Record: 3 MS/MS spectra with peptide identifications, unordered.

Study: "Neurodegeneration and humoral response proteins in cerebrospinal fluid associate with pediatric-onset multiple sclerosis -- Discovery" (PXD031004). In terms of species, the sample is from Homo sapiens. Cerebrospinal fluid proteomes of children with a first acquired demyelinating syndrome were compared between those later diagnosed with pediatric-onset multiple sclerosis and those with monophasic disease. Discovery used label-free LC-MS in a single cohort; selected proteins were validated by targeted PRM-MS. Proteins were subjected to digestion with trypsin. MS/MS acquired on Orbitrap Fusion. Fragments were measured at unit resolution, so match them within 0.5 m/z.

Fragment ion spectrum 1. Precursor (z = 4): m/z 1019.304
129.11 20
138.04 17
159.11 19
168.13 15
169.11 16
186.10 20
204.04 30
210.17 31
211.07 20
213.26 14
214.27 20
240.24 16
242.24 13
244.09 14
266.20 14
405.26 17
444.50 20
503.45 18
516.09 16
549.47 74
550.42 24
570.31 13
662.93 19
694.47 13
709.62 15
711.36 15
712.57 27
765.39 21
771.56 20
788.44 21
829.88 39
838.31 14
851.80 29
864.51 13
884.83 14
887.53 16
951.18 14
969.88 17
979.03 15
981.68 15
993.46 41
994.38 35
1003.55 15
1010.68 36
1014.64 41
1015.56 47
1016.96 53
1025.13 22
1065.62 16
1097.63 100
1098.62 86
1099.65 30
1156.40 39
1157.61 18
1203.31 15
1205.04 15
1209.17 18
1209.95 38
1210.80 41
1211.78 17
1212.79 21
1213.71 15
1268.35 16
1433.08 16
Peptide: VTGWGNLKETWTANVGKGQPSVLQVVNLPIVERPVC[Carbamidomethyl]K 90%
Ion assignments: y1-18 129.11; imm. W 159.11; b3-18 240.24; y4 503.45; y9^2 549.47; y11^2 662.93; b7-17 711.36; y12^2 712.57; y6 788.44; b15^2 829.88; b24^3 851.80; b25^3 884.83; y7 887.53; b28^3 993.46; b19^2 1014.64; y9 1097.63; y9 iso1 1098.62; b22^2 1156.40; y22^2 1209.17; y10 1210.80; y10 iso1 1211.78; b23^2 1212.79; b27^2 1433.08

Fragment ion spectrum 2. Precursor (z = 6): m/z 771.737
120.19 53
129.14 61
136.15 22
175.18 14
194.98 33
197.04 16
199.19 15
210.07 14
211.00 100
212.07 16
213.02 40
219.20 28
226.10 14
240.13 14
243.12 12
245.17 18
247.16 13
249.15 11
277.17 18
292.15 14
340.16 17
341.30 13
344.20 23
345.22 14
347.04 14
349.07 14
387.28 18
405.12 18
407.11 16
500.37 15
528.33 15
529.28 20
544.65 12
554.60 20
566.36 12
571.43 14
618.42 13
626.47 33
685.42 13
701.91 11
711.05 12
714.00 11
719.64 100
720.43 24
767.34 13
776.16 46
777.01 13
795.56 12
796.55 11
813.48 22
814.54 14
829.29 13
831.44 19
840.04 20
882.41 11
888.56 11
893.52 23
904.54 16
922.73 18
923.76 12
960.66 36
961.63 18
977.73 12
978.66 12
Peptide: VFDEFKPLVEEPQNLIKQNC[Carbamidomethyl]ELFEQLGEYKFQNALLVR 90%
Ion assignments: imm. F 120.19; imm. Y 136.15; y1 175.18; a2 219.20; b2 247.16; b3-18 344.20; y3 387.28; y4 500.37; y5 571.43; y10^2 626.47; y6 685.42; y12^2 719.64; y13^2 776.16; y7-18 795.56; y7 813.48; y7 iso1 814.54; b15^2 893.52; y8 960.66; y8 iso1 961.63

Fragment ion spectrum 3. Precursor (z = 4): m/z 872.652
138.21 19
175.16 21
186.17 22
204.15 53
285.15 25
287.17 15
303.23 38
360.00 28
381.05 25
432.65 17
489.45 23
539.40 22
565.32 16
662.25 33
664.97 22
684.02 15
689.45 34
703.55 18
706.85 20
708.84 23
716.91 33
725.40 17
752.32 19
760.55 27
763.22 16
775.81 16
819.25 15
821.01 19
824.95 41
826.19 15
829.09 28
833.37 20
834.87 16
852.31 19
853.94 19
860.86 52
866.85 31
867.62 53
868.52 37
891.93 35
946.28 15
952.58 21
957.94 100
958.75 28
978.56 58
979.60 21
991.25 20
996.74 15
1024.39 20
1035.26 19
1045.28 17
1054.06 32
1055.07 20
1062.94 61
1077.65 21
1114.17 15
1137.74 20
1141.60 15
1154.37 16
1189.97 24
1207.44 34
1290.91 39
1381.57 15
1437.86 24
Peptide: SSQGGSLPSEEKGHPQEESEESNVSMASLGEKR 90%
Ion assignments: y1 or b2 175.16; b3-18 or y2-18 285.15; y2 or b3 303.23; y7^2 381.05; y4 489.45; y10^2 539.40; y6 689.45; y7 760.55; b25^3 866.85; y26^3 957.94; y9 978.56; y9 iso1 979.60; y18-18^2 996.74; y19^2 1054.06; y30^3 or b31^3 1062.94; y10 1077.65; b14 1381.57